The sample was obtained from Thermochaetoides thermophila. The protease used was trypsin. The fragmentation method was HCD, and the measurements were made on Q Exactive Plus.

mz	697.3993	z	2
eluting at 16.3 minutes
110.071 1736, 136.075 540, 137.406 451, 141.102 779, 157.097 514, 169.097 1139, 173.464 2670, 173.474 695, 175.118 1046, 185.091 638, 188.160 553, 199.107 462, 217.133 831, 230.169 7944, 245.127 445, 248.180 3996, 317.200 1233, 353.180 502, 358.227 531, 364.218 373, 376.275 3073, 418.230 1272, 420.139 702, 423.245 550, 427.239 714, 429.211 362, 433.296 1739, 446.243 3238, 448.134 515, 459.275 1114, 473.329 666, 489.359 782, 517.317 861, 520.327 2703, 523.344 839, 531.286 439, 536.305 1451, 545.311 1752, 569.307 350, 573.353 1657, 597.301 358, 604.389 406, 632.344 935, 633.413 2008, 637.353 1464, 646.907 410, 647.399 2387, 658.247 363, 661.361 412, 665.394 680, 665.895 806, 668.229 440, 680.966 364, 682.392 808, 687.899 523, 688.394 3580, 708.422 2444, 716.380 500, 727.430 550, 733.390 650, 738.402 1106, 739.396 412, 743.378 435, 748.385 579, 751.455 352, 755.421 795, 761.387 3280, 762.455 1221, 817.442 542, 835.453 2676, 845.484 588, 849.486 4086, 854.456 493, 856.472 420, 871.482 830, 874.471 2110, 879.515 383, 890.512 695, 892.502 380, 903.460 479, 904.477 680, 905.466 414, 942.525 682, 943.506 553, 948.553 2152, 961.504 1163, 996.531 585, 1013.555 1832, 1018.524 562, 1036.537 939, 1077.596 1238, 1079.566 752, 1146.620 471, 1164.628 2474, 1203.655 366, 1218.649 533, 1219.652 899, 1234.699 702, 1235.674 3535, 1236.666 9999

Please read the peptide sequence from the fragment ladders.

The precursor, m/z 697.3993 with charge state 2+, has neutral mass 1392.784 Da.

y series | from C-terminus | start H2O + H+ (19.018):
y1 376.275: +357.257 = K(+229.16)
y2 433.296: +57.021 = G
y3 520.327: +87.031 = S
y4 633.413: +113.086 = L/I
y5 762.455: +129.042 = E
y6 849.486: +87.031 = S
y7 948.553: +99.067 = V
y8 1077.596: +129.043 = E
From the final y ion to the whole peptide (MH+): 316.20 = S with the terminal +229.16

Series: b; read from: N-terminus; start: a proton (1.007):
b1 317.200: +316.193 = S with the terminal +229.16
b2 446.243: +129.043 = E
b3 545.311: +99.068 = V
b4 632.344: +87.033 = S
b5 761.387: +129.043 = E
b6 874.471: +113.084 = L/I
b7 961.504: +87.033 = S
b8 1018.524: +57.020 = G
What remains between the final b ion and the whole peptide (MH+, less water)? 357.26 = K(+229.16)

Peptide matched to the spectrum: (+229.16)-SEVSELSGK(+229.16), computed mass 1392.787 Da. These steps cannot tell L from I.

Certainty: 99%
Fragment assignments:
230.169  tag ion
317.200  b1
376.275  y1
433.296  y2
446.243  b2
517.317  a3
520.327  y3
545.311  b3
632.344  b4
633.413  y4
688.394  prec-H2O^2+
733.390  a5
743.378  b5-H2O
761.387  b5
762.455  y5
849.486  y6
874.471  b6
948.553  y7
961.504  b7
1018.524  b8
1077.596  y8